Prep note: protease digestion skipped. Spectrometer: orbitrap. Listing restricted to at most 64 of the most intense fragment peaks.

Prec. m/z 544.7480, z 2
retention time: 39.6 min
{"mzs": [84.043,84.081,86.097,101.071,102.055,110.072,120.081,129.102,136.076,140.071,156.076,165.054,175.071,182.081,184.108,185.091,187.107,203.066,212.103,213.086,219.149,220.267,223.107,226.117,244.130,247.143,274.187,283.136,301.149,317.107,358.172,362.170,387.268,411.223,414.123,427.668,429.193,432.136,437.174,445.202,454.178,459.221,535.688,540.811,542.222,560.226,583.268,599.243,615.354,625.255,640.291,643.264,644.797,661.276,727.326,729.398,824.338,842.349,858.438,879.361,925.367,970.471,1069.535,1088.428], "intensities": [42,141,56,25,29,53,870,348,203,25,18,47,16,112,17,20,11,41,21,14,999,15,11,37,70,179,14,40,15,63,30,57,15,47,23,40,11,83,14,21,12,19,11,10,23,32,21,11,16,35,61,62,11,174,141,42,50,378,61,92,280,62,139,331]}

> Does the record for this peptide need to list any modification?
No, none.

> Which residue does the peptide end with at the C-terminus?
Y, tyrosine.

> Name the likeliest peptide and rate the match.
1. FVDSGGDKTY - confident, 99%

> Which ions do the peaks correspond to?
182.081 y1 | 411.223 y3 | 583.268 y5 | 640.291 y6 | 727.326 y7 | 842.349 y8 | 247.143 b2 | 362.170 b3 | 283.136 y5-18(2+) | 824.338 y8-18 | 445.202 b9-18(2+) | 219.149 a2 | 175.071 internal DS-28 | 203.066 internal DS | 244.130 internal DK | 301.149 internal GDK | 317.107 internal DSGG | 358.172 internal GGDK | 84.081 imm. K-17 | 120.081 imm. F | 136.076 imm. Y

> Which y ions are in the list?
y1, y3, y5, y6, y7 and y8.